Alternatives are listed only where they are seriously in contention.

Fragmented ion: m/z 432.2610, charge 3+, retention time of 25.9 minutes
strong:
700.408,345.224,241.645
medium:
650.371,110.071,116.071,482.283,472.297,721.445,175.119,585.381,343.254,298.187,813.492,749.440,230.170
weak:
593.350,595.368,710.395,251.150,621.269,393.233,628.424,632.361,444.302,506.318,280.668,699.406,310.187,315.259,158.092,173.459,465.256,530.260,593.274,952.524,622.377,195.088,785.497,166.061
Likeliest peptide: (tmt)-LELDLHGLR
Probability: 99%
Modified residues: a TMT 6/10/11-plex tag on the N-terminus
Chemical formula: C55[13C]4H100N15[15N]O16
Theoretical neutral mass: 1293.7608 Da
Cleavages seen: 7 of 8
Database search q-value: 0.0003
Observed mass: 1293.761 Da
Peak annotations: 110.071: imm(H), 158.092: y1-NH3, 175.119: y1, 195.088: int. HG, 230.170: cleaved tag, 241.645: y4 2+, 251.150: int. LH, 298.187: y5 2+, 315.259: a1, 343.254: b1, 345.224: y3, 444.302: a2, 465.256: y4-NH3, 472.297: b2, 482.283: y4, 585.381: b3, 595.368: y5, 700.408: b4, 710.395: y6, 785.497: a5, 813.492: b5, 952.524: y8

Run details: In terms of species, the sample is from Homo sapiens. Sample conditions: material: sperm from semen; clinical group: normal. enzyme=trypsin. The measurements used Orbitrap Fusion as the mass spectrometer and HCD for fragmentation.